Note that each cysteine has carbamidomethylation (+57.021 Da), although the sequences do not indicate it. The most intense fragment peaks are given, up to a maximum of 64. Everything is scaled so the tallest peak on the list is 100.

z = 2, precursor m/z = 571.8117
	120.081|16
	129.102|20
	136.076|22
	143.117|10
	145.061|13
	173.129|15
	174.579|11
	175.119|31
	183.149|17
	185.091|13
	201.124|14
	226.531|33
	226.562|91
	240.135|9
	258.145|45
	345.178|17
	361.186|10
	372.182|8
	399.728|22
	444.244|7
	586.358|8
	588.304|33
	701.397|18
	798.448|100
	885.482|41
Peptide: SGLSPINLADR (0.99)
Mods: none | Chemical formula: C48H83N15O17 | Monoisotopic mass: 1141.6091 Da | Mass error: -0.3 ppm | Bonds covered: 6 of 10 | Source protein: DUF4243 domain-containing protein (FOMPIDRAFT_1112187, S8EM28) | Protein positions: 77-87 | Stretches of unproven order: S1-G2, I6-L8, A9-D10
Assigned peaks: 798.448 [y7]; 258.145 [b3]; 885.482 [y8]; 175.119 [y1]; 399.728 [y7 2+]; 701.397 [y6]; 345.178 [b4]; 173.129 [LS-CO internal]; 201.124 [LS internal]; 145.061 [b2]; 185.091 [SP internal]; 361.186 [y3]; 240.135 [b3-H2O]

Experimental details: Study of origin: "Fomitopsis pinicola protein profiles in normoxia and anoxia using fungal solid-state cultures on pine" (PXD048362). In terms of species, the sample is from Fomitopsis pinicola. Proteins were cut into peptides with trypsin. The data come from Orbitrap Exploris 480.